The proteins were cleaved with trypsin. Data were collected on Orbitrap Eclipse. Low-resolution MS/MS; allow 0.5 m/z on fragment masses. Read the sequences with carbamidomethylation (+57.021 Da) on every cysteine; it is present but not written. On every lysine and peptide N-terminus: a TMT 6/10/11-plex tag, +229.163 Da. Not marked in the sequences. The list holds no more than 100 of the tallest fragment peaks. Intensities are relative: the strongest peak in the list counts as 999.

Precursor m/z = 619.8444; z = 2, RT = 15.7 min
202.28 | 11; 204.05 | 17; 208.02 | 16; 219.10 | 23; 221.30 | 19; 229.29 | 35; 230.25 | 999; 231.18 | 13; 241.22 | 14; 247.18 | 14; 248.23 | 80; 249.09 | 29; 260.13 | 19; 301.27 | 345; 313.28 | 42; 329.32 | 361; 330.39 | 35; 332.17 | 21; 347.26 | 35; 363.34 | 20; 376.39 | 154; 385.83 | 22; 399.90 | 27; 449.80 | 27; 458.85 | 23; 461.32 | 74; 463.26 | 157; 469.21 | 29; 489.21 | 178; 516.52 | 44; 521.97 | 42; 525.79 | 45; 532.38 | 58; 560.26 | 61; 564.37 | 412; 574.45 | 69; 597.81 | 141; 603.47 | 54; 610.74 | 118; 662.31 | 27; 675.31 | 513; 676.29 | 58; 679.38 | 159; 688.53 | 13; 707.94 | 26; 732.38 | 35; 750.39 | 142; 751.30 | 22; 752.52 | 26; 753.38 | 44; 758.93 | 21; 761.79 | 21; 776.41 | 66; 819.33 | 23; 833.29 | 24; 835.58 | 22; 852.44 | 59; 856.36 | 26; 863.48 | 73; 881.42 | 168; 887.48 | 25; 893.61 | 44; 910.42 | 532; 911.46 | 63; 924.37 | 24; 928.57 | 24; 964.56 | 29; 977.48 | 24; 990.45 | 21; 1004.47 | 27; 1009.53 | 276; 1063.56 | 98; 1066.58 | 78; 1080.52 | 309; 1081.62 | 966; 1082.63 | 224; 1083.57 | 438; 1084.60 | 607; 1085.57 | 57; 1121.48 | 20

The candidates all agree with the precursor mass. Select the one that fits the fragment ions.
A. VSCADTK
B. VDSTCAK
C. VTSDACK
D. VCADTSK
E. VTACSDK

D, i.e. VCADTSK. The b and y ions that match come to 5 for A, 5 for B, 4 for C, 12 for D and 4 for E.

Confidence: secure, 99%
Interpreted peaks: y6 = 910.42 | b4 = 675.31 | y3 = 564.37 | b1 = 329.32 | a1 = 301.27 | b2 = 489.21 | y4 = 679.38 | y2 = 463.26 | y1 = 376.39 | y5 = 750.39 | parent-H2O++ = 610.74 | a2 = 461.32 | b6 = 863.48 | b5 = 776.41 | y6 iso1 = 911.46 | b3 = 560.26 | b4 iso1 = 676.29 | a3 = 532.38 | y5-H2O = 732.38 | y4-NH3 = 662.31 | y5 iso1 = 751.30